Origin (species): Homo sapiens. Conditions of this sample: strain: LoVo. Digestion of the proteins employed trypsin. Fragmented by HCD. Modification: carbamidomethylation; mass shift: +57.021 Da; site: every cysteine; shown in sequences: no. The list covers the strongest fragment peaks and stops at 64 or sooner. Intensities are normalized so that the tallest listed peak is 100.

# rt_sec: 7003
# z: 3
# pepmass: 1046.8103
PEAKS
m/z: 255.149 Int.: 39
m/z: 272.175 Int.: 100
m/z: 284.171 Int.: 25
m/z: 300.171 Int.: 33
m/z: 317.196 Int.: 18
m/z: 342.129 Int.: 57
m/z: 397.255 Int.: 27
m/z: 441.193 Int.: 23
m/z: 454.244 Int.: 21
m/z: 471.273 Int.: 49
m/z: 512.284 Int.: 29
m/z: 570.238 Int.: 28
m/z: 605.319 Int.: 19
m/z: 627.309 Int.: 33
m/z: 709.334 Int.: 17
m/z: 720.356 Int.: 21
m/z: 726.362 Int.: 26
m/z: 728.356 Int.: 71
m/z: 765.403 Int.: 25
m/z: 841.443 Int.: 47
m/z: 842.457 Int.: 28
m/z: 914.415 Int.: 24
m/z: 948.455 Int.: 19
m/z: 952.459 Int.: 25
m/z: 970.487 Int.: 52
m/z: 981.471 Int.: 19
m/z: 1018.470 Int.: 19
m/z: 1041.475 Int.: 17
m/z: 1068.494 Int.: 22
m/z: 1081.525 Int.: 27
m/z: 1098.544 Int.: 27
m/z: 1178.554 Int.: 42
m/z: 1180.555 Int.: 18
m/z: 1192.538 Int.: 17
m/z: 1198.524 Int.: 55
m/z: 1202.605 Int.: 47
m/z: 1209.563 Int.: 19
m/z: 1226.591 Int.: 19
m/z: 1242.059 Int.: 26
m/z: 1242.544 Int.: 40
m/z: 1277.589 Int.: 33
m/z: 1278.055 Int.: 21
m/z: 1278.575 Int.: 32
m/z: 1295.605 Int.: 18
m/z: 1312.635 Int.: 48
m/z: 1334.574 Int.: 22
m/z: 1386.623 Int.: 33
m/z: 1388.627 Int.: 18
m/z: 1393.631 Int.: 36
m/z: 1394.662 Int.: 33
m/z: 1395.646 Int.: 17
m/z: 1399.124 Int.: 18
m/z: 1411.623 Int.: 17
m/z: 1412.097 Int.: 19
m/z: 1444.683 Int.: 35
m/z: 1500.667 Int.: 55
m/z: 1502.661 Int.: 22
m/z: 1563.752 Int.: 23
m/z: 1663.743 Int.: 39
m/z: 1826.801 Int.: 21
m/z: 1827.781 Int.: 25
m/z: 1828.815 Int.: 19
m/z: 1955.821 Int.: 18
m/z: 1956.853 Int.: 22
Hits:
1. [Carbamyl]-WLKNASPEDVEYYNCQQELTDDLHK (high)
PTMs: carbamylation on the N-terminus; Theoretical neutral mass: 3137.4036 Da; Precursor error: +1.7 ppm; Cleavages seen: 17 of 24; Taxon: Homo sapiens; Neutral mass: 3137.409 Da
Marked peaks: 728.356 [y6], 342.129 [int(PED)], 1198.524 [y19 2+], 1500.667 [y12], 970.487 [y8], 471.273 [b3], 1312.635 [b11], 841.443 [y7], 1663.743 [y13], 627.309 [y5], 1386.623 [y11], 512.284 [y4], 570.238 [int(PEDVE)], 1098.544 [y9], 1081.525 [y9-NH3], 397.255 [y3], 726.362 [b6-NH3], 1242.059 [y20 2+], 952.459 [b8-NH3], 284.171 [y2], 1334.574 [y22 2+], 1826.801 [y14], 454.244 [b3-NH3], 1226.591 [y10], 1209.563 [y10-NH3], 1955.821 [y15], 1295.605 [b11-NH3]